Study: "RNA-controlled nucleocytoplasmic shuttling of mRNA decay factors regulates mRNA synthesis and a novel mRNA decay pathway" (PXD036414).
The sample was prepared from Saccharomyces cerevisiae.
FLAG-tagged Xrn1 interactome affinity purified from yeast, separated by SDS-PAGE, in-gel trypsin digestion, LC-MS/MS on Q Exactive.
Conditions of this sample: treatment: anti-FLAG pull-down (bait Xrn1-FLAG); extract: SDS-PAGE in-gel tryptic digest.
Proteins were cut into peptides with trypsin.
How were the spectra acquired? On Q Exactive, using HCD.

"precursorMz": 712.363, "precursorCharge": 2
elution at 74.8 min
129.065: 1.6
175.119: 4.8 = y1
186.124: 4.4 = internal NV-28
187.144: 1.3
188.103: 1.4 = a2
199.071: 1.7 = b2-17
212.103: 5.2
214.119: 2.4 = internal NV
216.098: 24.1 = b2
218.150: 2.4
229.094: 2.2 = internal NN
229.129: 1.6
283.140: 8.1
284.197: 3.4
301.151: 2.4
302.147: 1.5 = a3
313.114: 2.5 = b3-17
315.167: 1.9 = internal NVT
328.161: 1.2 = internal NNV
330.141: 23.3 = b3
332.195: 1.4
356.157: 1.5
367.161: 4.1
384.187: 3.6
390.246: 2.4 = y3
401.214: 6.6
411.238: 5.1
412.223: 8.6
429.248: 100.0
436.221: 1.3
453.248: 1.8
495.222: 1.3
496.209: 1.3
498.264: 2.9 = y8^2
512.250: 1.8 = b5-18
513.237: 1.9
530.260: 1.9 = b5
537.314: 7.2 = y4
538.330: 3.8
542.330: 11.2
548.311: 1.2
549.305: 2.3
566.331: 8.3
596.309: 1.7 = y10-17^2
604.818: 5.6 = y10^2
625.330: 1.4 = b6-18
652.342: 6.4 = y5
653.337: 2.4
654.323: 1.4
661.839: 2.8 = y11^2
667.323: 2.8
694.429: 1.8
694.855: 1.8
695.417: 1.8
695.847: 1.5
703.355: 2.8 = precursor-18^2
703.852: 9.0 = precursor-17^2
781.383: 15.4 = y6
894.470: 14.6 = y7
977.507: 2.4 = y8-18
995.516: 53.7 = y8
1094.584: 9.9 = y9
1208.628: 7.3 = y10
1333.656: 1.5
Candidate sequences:
- TNNVTLEDFSKR (prob. 0.99)
Modifications: none
Calculated monoisotopic mass: 1422.7103 Da
Backbone bonds with an ion: 10 of 11
Organism: Saccharomyces cerevisiae
Observed mass: 1422.711 Da